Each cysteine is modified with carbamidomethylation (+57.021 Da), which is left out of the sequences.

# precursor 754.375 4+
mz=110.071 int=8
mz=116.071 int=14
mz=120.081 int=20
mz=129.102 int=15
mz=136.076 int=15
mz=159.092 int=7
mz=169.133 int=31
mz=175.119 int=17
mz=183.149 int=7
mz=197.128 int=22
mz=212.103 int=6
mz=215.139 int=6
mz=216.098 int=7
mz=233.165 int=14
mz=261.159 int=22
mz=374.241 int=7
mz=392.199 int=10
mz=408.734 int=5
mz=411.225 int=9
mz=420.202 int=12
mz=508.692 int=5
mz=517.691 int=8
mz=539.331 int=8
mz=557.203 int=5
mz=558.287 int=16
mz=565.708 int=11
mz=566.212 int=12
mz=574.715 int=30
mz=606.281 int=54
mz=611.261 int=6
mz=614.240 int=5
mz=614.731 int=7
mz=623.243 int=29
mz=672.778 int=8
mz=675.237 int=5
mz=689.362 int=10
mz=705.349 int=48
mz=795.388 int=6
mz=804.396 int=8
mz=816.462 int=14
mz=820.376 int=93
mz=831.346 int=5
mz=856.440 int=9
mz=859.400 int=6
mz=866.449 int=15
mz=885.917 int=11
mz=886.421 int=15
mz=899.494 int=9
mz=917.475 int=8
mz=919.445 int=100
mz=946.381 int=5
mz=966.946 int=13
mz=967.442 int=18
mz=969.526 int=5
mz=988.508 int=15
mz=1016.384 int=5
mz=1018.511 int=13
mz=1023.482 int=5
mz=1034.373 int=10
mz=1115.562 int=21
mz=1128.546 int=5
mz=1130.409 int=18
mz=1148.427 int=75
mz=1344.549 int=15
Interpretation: EIKELENLLSQEEEENVALEEENKR (90%)
Chemical formula: C126H208N34O51
Calculated monoisotopic mass: 3013.4728 Da
Explained intensity: 16%
Backbone bonds with an ion: 8 of 24
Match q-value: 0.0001
Protein: Golgb1 protein (Golgb1, B2RWW2)
Species: Mus musculus
Observed mass: 3013.471 Da
Order not shown by the fragments: E1-N7, S10-Q11, E12-V17, E20-K24
Matched peaks: 175.12 = y1 | 215.14 = a2 | 705.35 = b12-NH3++ | 804.40 = y6 | 856.44 = b7 | 859.40 = y14++ | 917.48 = y7 | 966.95 = y16++ | 967.44 = y16++ 13C | 969.53 = b8 | 988.51 = y8 | 1023.48 = y17++ | 1128.55 = y19-NH3++
Looks chimeric with: NPDFHGYDSDPVVDVWNMR/3 at m/z 755.00, with 212.10 = b2 | 420.20 = y3 | 606.28 = y4 | 611.26 = b5 | 820.38 = y6 | 831.35 = b7 | 919.45 = y7 | 1018.51 = y8 | 1115.56 = y9 | 1148.43 = b10 | 1344.55 = b12

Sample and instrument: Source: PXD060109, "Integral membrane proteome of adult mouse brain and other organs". The biological material was derived from Mus musculus. Conditions of this sample: genotype: wild type; material: spleen; extract: integral membrane fraction (carbonate-extracted); time: adult. The enzyme used for digestion was trypsin.